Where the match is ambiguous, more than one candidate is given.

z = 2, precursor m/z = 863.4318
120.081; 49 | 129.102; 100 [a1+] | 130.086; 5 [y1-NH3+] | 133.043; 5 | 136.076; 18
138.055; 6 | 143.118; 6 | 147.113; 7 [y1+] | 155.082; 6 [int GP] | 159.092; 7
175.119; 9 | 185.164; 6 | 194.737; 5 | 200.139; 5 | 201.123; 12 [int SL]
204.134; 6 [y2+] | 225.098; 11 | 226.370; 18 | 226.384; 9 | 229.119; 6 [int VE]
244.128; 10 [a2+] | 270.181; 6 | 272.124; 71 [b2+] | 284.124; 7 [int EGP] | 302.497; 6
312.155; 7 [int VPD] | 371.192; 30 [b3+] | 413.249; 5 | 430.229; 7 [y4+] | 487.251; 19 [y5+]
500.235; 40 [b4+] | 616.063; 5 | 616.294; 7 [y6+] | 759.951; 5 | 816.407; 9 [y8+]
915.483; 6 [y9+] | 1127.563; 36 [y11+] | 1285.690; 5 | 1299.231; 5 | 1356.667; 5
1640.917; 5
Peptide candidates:
- [+57.0215]-VDVEVPDVSLEGPEGK [favoured, 70%]
Observed mass: 1724.849 Da

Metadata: organism=Homo sapiens. Conditions of this sample: material: Achilles tendon biopsy; clinical group: acute Achilles tendon rupture; method: C18 nanoLC, Q Exactive HF, data-dependent HCD. The proteins were cleaved with trypsin. These are HCD spectra.